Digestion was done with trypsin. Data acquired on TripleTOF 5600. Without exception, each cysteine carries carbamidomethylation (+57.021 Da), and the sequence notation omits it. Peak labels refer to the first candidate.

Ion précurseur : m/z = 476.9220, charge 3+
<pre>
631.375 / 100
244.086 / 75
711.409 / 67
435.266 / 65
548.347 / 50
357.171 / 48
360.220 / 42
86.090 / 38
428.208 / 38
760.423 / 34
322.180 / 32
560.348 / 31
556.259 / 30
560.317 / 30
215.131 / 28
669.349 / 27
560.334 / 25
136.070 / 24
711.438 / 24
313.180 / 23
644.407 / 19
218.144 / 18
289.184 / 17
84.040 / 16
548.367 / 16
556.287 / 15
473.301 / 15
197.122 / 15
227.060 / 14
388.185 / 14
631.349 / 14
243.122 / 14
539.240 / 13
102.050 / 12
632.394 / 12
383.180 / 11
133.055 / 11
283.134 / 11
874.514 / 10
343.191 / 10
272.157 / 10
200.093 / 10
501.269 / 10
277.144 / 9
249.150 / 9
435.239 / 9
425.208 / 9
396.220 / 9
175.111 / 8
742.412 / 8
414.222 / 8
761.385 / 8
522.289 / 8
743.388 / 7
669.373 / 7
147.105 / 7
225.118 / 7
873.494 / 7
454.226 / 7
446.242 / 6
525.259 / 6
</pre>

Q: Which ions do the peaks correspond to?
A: 218.144 (y2 +AK), 289.184 (y3 +A), 360.220 (y4 +A), 473.301 (y5 +L), 560.334 (y6 +S), 631.375 (y7 +A), 873.494 (y9 +LE), 244.086 (b2 +DQ), 357.171 (b3 +I), 428.208 (b4 +A), 556.259 (b5 +Q), 669.349 (b6 +L), 272.157 (y3-NH3), 343.191 (y4-NH3), 743.388 (y8-NH3), 227.060 (b2-NH3), 539.240 (b5-NH3)

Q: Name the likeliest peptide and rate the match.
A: DQIAQLEASLAAAK (confidence 99%)

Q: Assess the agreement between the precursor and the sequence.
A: From the calculated m/z, 476.9279, an error of -12.5 ppm follows.

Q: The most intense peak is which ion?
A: m/z 631.375 is y7: the last 7 residues (ASLAAAK), charge 1+.